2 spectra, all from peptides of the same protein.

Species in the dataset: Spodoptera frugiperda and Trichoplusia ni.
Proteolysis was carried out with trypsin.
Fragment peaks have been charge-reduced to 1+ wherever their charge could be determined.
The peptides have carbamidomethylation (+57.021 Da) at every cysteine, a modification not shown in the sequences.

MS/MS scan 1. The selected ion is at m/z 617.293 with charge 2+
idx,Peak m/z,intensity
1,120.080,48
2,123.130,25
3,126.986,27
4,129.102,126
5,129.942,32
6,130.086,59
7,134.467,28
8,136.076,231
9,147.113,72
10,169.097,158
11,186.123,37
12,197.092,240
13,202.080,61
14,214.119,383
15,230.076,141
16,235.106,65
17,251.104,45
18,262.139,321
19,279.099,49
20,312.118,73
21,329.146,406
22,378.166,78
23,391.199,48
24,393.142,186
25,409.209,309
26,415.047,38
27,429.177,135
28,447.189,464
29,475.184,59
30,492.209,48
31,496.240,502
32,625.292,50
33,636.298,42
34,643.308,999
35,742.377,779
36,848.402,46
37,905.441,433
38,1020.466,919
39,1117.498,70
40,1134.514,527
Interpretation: VNDYVFSFDK (high)
Fragment assignments: 147.11 = y1, 262.14 = y2, 409.21 = y3, 496.24 = y4, 643.31 = y5, 742.38 = y6, 905.44 = y7, 1020.47 = y8, 1134.51 = y9, 214.12 = b2, 329.15 = b3, 492.21 = b4, 129.10 = y1-H2O, 130.09 = y1-NH3, 391.20 = y3-H2O, 625.29 = y5-H2O, 197.09 = b2-NH3, 312.12 = b3-NH3, 475.18 = b4-NH3, 186.12 = a2, 202.08 = internal ND-CO, 230.08 = internal ND, 235.11 = internal FS, 251.10 = internal DY-CO, 279.10 = internal DY, 378.17 = internal DYV, 393.14 = internal NDY, 120.08 = immonium F, 136.08 = immonium Y

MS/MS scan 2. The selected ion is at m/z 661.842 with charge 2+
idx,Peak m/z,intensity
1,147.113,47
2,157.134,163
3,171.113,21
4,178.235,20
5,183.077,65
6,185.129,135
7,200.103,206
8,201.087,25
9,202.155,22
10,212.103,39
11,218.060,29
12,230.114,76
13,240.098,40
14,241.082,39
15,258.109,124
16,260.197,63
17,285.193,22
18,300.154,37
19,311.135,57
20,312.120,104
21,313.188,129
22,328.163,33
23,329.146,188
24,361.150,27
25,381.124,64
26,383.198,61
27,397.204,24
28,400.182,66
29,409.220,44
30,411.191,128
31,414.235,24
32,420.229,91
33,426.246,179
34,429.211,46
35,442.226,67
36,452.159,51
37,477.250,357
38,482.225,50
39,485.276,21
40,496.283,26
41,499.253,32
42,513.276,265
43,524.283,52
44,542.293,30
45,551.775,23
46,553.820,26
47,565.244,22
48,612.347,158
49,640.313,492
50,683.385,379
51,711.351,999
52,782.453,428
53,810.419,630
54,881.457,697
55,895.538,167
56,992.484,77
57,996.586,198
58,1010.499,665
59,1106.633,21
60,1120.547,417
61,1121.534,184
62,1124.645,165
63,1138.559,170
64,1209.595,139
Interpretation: LAQEAVAYGCIK (high)
Fragment assignments: 147.11 = y1, 260.20 = y2, 420.23 = y3, 477.25 = y4, 640.31 = y5, 711.35 = y6, 810.42 = y7, 881.46 = y8, 1010.50 = y9, 1138.56 = y10, 1209.60 = y11, 185.13 = b2, 313.19 = b3, 442.23 = b4, 397.20 = y7-NH3^2+, 992.48 = y9-H2O, 1120.55 = y10-H2O, 1121.53 = y10-NH3, 157.13 = a2, 285.19 = a3, 414.24 = a4, 171.11 = internal AV, 183.08 = internal EA-H2O, 200.10 = internal AQ, 201.09 = internal EA, 218.06 = internal GC, 230.11 = internal QE-CO, 240.10 = internal QE-H2O, 258.11 = internal QE, 300.15 = internal EAV, 311.14 = internal AQE-H2O, 329.15 = internal AQE, 381.12 = internal YGC, 400.18 = internal AQEA, 452.16 = internal AYGC

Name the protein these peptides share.
Probable arginine--tRNA ligase, cytoplasmic (LOC113497820, A0A7E5VYG1, Trichoplusia ni).

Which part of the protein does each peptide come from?
LAQEAVAYGCIK (517-528), VNDYVFSFDK (537-546).

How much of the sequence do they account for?
covered=22; length=683 residues; coverage=3%